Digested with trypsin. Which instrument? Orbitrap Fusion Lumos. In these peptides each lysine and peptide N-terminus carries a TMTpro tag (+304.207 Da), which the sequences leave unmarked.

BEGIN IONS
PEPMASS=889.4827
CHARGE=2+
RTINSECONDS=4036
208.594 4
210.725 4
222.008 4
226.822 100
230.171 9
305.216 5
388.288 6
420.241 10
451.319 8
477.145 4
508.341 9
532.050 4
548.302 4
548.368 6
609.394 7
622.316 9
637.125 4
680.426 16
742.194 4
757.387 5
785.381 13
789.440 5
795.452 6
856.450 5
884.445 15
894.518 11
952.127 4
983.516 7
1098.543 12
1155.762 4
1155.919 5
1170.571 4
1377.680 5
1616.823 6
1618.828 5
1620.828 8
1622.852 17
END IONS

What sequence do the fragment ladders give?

Given a precursor m/z of 889.4827 and a charge of 2+, the neutral mass equals 1776.951 Da.

Series: y; read from: C-terminus; start: water plus a proton (19.018):
y1 451.319: +432.301 = K(+304.21)
y2 508.341: +57.022 = G
y3 609.394: +101.053 = T
y4 680.426: +71.032 = A
y5 795.452: +115.026 = D
y6 894.518: +99.066 = V
The whole peptide (MH+) lies 883.44 above the last y ion, matching an unread stretch

With a proton (1.007) as the starting point, the b ladder from the N-terminus reads:
b1 420.241: +419.234 = D with the terminal +304.21
b? 622.316: +202.075 = a gap (could be A + M, or C + V, or D + S, in either order)
b? 785.381: +163.065 = Y
b? 884.445: +99.064 = V
b? 983.516: +99.071 = V
b? 1098.543: +115.027 = D

Putting the steps together: D(202.075 Da)YVVDATGK. This is not a full sequence.

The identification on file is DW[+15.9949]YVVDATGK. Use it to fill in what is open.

W[+15.9949] accounts for the 202.075 gap (calc. 202.074).
The whole peptide comes to 1776.954 Da, against 1776.951 measured.

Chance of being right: 0.90
Assigned peaks: {"y1": 451.32, "y2": 508.34, "y3": 609.39, "y4": 680.43, "y5": 795.45, "y6": 894.52, "b1": 420.24, "b2": 622.32, "b3": 785.38, "b4": 884.45, "b5": 983.52, "b6": 1098.54, "a3": 757.39, "a4": 856.45, "tag ion": 305.22}